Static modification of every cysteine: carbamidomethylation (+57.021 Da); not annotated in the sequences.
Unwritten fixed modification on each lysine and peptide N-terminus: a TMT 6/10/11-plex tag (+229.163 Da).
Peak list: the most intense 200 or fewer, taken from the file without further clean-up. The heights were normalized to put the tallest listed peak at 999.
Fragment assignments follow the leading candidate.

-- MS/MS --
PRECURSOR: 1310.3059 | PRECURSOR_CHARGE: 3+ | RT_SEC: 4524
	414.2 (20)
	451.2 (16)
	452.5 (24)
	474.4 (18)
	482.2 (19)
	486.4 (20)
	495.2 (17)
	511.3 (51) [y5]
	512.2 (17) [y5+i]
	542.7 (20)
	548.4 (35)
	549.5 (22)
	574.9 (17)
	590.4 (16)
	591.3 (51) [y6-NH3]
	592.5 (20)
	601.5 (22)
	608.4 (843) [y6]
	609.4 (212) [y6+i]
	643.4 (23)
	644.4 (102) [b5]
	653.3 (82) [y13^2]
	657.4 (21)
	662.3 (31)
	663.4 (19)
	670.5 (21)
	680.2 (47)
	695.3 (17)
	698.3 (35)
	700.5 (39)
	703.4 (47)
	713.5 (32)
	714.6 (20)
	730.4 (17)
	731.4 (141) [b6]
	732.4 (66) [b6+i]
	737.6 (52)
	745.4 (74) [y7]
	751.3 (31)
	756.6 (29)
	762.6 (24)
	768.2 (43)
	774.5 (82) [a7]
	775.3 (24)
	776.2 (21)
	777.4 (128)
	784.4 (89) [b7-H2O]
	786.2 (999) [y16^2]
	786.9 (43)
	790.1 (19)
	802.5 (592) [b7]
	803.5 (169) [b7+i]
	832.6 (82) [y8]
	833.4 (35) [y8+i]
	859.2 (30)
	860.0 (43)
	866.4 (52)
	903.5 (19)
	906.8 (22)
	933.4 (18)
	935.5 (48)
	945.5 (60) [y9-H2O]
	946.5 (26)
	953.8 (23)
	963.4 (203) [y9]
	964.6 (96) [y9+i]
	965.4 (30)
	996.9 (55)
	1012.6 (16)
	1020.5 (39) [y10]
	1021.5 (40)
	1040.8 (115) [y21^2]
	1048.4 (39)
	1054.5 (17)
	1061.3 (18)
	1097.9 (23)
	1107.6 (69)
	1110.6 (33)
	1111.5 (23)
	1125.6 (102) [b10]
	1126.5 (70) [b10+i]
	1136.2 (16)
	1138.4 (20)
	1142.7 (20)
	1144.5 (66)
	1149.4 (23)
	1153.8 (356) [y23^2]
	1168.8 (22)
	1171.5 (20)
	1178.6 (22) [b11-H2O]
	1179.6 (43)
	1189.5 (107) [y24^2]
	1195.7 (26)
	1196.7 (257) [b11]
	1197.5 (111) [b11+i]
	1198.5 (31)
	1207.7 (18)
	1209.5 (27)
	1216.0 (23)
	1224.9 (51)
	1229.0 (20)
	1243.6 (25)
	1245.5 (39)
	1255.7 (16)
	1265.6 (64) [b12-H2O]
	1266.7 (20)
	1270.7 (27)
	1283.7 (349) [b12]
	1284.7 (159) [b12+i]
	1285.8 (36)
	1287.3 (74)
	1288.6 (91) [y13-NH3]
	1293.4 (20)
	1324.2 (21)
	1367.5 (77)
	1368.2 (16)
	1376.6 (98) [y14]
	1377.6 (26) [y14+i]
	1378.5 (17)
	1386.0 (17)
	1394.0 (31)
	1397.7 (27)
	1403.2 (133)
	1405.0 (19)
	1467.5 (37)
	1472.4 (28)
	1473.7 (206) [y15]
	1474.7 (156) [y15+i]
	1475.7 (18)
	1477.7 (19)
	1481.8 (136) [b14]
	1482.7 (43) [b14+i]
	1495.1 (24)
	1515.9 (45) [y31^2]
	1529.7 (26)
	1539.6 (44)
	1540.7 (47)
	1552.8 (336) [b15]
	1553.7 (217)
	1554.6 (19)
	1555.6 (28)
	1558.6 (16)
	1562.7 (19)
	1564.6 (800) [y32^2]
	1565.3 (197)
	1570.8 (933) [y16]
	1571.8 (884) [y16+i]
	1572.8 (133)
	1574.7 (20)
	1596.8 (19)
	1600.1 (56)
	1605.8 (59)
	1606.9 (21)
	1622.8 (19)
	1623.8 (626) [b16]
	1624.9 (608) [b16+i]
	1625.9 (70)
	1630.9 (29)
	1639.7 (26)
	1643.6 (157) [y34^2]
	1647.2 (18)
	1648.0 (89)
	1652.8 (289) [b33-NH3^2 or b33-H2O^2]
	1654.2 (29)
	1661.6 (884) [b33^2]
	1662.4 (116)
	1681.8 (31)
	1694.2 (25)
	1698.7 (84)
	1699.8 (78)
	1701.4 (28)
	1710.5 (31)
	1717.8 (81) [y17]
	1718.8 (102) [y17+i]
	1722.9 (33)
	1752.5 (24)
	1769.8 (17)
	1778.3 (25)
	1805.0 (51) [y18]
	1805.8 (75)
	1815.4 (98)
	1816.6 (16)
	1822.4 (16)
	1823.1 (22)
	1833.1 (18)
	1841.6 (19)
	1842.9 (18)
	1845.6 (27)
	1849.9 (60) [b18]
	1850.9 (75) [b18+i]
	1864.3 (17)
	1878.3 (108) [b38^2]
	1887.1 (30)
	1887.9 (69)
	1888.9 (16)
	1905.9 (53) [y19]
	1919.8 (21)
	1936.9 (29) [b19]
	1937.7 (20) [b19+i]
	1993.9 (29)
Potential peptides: {"AGQGTSAPPEASPTAAPESSTSFPPAPTSGMSHPPPAAR": "99%"}
Calculated monoisotopic mass: 3927.8900 Da; Share of listed intensity explained: 71%; Organism: Homo sapiens; Residues the ladder does not order: A1-T5, P9-E10, P13-T14, P17-E18, P27-S29, P35-A38

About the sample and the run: The sample under study is from Homo sapiens. Proteolytic enzyme: trypsin. Instrument = Orbitrap Fusion Lumos; fragmentation = CID. Expect fragment mass errors of up to 0.5 m/z.